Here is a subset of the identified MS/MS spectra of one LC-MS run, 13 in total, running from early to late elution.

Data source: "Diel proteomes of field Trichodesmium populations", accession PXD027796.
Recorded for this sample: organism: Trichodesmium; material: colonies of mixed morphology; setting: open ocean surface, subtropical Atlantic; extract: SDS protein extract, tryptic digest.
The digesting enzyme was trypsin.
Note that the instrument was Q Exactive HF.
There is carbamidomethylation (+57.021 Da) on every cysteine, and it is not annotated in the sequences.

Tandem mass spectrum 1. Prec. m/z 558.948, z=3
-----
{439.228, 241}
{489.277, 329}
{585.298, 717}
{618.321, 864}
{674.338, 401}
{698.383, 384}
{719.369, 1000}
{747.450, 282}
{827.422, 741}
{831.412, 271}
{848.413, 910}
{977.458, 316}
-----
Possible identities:
1. KAQQELEEAEDRTK (90%)
Peak labels:
ion	m/z
y6	719.369
y7	848.413
b7	827.422
b5	585.298
b6	698.383
y8	977.458
b4-NH3	439.228

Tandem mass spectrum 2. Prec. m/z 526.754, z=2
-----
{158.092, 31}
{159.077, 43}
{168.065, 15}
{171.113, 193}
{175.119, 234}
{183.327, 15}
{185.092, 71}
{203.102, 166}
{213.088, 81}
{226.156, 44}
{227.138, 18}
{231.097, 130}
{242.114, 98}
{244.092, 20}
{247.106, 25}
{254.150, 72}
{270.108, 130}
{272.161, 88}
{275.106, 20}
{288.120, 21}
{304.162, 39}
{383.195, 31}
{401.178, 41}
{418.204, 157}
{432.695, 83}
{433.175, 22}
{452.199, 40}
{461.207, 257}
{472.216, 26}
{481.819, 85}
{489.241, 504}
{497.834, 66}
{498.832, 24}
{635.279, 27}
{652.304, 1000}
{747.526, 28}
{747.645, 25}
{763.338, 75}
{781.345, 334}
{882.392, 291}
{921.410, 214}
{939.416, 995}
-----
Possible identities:
1. IGTEYANER (99%)
Peak labels:
ion	m/z
y5	652.304
y8	939.416
y4	489.241
y6	781.345
y7	882.392
y8-H2O 2+	461.207
y1	175.119
y8-H2O	921.410
b2	171.113
TE-CO internal	203.102
y3	418.204
GTE-H2O internal	270.108
TE internal	231.097
b3	272.161
y7-H2O 2+	432.695
TE-H2O internal	213.088
y6-H2O	763.338
b3-H2O	254.150
GT internal	159.077
y3-NH3	401.178
y2	304.162
b4-H2O	383.195
y1-NH3	158.092
y5-NH3	635.279
y4-NH3	472.216
GTE internal	288.120
NE internal	244.092

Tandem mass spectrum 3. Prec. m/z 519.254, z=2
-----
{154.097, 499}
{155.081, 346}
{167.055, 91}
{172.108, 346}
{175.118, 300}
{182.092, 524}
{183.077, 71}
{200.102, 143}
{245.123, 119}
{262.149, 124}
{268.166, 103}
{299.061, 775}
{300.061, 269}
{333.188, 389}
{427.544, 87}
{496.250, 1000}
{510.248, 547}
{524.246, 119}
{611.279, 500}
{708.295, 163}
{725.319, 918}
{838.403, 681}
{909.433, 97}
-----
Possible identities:
1. QAINDYASR (99%)
Peak labels:
ion	m/z
y4	496.250
y6	725.319
y7	838.403
parent-H2O 2+	510.248
b2-H2O	182.092
y5	611.279
y3	333.188
a2	172.108
y1	175.118
y6-NH3	708.295
b2	200.102
y2	262.149
y2-NH3	245.123
b5-H2O	524.246
y8	909.433
b2-NH3	183.077

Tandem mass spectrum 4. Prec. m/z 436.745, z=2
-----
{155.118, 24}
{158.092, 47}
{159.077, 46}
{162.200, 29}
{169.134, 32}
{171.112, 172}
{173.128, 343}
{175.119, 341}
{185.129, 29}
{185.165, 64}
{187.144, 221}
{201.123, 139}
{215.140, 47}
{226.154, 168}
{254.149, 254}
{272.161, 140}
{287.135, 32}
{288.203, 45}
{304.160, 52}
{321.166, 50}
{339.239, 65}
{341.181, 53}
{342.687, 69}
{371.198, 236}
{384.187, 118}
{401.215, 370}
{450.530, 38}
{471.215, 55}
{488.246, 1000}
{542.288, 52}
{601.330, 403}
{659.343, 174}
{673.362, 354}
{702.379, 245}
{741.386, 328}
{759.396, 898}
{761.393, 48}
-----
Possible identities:
1. IGTLSPER (99%)
Peak labels:
ion	m/z
y4	488.246
y7	759.396
y5	601.330
y3	401.215
LS-CO internal	173.128
y1	175.119
y7-H2O	741.386
b3-H2O	254.149
y6	702.379
y7-H2O 2+	371.198
TL-CO internal	187.144
b2	171.112
b3	272.161
LS internal	201.123
y3-NH3	384.187
y6-H2O 2+	342.687
y4-NH3	471.215
y2	304.160
TL internal	215.140
y1-NH3	158.092
GT internal	159.077
y2-NH3	287.135

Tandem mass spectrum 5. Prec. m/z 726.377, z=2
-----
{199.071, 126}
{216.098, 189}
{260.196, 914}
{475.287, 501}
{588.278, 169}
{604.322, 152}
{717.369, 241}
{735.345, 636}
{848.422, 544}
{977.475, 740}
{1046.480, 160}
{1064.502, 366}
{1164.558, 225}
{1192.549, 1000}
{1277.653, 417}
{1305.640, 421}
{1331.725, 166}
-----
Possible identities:
1. SDRQTFLESQLK (99%)
Peak labels:
ion	m/z
b10	1192.549
y2	260.196
b8	977.475
b6	735.345
b7	848.422
y4	475.287
b11	1305.640
a11	1277.653
b9	1064.502
parent-H2O 2+	717.369
a10	1164.558
SQ internal	216.098
b5	588.278
b9-H2O	1046.480
y5	604.322

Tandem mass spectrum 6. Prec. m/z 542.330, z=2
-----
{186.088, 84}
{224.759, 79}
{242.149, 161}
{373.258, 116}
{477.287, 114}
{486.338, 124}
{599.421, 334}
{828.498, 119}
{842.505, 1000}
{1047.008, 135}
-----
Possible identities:
1. LQAGDLLVVR (90%)
Peak labels:
ion	m/z
y8	842.505
y5	599.421
b2	242.149
y4	486.338
y3	373.258

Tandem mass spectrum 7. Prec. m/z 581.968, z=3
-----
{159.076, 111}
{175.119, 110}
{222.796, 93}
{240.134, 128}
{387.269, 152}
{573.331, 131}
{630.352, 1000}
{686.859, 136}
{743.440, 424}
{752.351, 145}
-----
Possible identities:
1. GSLNNEEEKIGADIVR (90%)
Peak labels:
ion	m/z
y6	630.352
y7	743.440
y3	387.269
y12 2+	686.859
y5	573.331
b3-H2O	240.134
y1	175.119

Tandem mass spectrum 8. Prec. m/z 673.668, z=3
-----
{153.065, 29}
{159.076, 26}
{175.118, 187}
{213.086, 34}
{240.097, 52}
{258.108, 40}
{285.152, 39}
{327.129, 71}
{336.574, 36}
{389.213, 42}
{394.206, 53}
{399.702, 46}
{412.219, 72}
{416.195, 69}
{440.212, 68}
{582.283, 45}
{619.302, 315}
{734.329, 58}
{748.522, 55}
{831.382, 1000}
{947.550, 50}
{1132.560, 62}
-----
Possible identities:
1. EQSISITGASTLPDTEVDR (90%)
Peak labels:
ion	m/z
y7	831.382
y5	619.302
y1	175.118
b3-H2O	327.129
y7 2+	416.195
b4-H2O	440.212
y6	734.329
b2-H2O	240.097
y3	389.213
b2	258.108
PD internal	213.086
TG internal	159.076

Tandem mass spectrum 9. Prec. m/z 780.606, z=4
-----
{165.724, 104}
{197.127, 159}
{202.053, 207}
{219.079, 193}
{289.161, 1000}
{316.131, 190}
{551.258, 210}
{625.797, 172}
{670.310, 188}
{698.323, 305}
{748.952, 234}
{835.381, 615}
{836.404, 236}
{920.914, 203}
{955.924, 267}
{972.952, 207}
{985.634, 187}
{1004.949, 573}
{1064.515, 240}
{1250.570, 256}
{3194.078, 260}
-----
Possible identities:
1. AM(ox)FNDGVLTFPAM(ox)NVNDADTKHFFDNR (90%)
Peak labels:
ion	m/z
y2	289.161
y6	835.381
y5	698.323
y16 2+	955.924
y10	1250.570
y8	1064.515
y4	551.258
b2	219.079
PAM(ox) internal	316.131
y10 2+	625.797

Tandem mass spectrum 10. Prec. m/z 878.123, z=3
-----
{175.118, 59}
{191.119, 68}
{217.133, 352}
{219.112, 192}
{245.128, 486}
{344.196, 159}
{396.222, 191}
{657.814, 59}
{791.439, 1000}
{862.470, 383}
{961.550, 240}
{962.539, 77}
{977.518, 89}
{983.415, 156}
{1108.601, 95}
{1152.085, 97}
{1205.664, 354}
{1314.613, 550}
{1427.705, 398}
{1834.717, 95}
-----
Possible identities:
1. FALTDQFGRYDIPFVAPGTYVVR (90%)
Peak labels:
ion	m/z
y7	791.439
b11	1314.613
PF internal	245.128
b12	1427.705
y8	862.470
y11	1205.664
PF-CO internal	217.133
y9	961.550
b2	219.112
y7 2+	396.222
PFV internal	344.196
y10	1108.601
a2	191.119
y1	175.118
b11 2+	657.814

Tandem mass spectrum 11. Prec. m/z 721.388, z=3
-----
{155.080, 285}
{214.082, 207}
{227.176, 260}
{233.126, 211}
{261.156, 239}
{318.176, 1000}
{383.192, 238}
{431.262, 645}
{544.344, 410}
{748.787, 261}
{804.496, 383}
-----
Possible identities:
1. GSSPGVEVGPYLSQFLLIGNK (90%)
Peak labels:
ion	m/z
y3	318.176
y4	431.262
y5	544.344
y7	804.496
PG internal	155.080
LL internal	227.176
y2	261.156
PGVE internal	383.192
b3-H2O	214.082

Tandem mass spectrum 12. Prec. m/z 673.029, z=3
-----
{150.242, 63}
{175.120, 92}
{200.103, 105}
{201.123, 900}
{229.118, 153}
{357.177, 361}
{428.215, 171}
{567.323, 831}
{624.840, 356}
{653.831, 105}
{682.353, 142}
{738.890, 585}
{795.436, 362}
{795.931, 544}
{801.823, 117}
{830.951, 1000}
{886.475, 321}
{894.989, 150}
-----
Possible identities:
1. DLQAIIDDLRYEVAQVR (99%)
Peak labels:
ion	m/z
y14 2+	830.951
a2	201.123
y9 2+	567.323
y12 2+	738.890
y13 2+ 13C	795.931
y13 2+	795.436
b3	357.177
y10 2+	624.840
y15-NH3 2+	886.475
b4	428.215
b2	229.118
y15 2+	894.989
y11 2+	682.353
QA internal	200.103
y1	175.120

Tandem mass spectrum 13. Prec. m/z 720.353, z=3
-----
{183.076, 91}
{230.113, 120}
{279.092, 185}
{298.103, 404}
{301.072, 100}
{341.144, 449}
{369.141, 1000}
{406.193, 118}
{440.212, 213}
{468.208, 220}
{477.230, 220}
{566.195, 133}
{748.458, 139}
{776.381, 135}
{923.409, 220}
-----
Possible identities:
1. (pyro)-QADAVLSAALEAIM(ox)EAVASGDK (90%)
Peak labels:
ion	m/z
b4	369.141
a4	341.144
b3	298.103
b5	468.208
y5	477.230
y9	923.409
a5	440.212
y8	776.381
y5-H2O 2+	230.113
y4	406.193
b2	183.076